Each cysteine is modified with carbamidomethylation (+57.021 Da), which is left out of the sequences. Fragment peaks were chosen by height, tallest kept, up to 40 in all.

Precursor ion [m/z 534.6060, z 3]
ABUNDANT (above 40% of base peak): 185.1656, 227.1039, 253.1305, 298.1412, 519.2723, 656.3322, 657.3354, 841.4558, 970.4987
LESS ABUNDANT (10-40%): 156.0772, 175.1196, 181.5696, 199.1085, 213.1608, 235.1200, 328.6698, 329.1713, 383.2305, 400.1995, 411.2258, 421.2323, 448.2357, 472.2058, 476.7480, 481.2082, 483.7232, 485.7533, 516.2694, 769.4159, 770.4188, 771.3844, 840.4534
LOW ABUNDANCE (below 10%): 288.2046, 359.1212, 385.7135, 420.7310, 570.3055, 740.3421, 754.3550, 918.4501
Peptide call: LVIDDQFNSK(ac)FPH
P(correct): 99%
PTMs: acetylation on K10
Molecular formula: C74H108N18O22
Calculated monoisotopic mass: 1600.7886 Da
Precursor error: +4.7 ppm
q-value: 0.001
Source protein: Dihydrolipoyl dehydrogenase, mitochondrial (LPD1, P09624)
Location: 328-340
Organism: Saccharomyces cerevisiae
Termini: one end was not made by the enzyme
Residues whose order the peaks leave open: L1-V2, I3-Q6
Peak labels:
m/z 156.0772: y1
m/z 185.1656: a2
m/z 213.1608: b2
m/z 235.1200: y2-H2O
m/z 253.1305: y2
m/z 329.1713: y5(2+)
m/z 359.1212: internal DDQ
m/z 400.1995: y3
m/z 472.2058: internal IDDQ
m/z 570.3055: y4
m/z 657.3354: y5
m/z 754.3550: y6-NH3
m/z 771.3844: y6
m/z 918.4501: y7

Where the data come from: The analysed material came from Saccharomyces cerevisiae. Sample details: material: cells; medium: medium lacking leucine and uracil. The digesting enzyme was trypsin. Acquisition details: instrument Orbitrap Eclipse, fragmentation HCD.